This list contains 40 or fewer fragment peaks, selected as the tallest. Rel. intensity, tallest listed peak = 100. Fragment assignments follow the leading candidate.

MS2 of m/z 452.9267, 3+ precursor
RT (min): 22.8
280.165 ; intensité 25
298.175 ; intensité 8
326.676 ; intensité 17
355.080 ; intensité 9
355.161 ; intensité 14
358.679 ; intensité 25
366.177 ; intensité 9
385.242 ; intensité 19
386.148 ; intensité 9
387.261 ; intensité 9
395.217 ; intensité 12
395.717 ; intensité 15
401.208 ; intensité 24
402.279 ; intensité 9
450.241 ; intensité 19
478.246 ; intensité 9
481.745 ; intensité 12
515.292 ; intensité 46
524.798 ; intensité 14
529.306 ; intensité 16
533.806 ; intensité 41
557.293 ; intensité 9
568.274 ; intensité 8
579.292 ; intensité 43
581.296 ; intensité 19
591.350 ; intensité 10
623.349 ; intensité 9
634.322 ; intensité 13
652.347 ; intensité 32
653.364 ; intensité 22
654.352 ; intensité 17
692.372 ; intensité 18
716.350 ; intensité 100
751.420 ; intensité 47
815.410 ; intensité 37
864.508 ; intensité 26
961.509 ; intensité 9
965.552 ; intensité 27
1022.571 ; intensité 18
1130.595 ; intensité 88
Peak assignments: y3 at 450.241; y4 at 579.292; y5 at 716.350; y5²⁺ at 358.679; y6 at 815.410; y9 at 1130.595; y4-CH4SO at 515.292; y5-CH4SO at 652.347; y5-CH4SO²⁺ at 326.676; y6-CH4SO at 751.420; y7-CH4SO at 864.508; y8-CH4SO at 965.552; y9-NH3²⁺ at 557.293; int. VHE at 366.177
Best match: ILTTLVHEM(ox)KR (confidence 99%)
Modified residues: oxidation on M9
Monoisotopic mass: 1355.7595 Da
Precursor mass error: -0.9 ppm
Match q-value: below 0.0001
Organism: Caulobacter vibrioides
Residues whose order the peaks leave open: T3-L5, M9-R11

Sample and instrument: The sample analysed here came from Caulobacter vibrioides NA1000. Sample details: strain: NA1000; material: whole cells. The proteins were cleaved with trypsin. The experiment used timsTOF Pro as its mass spectrometer.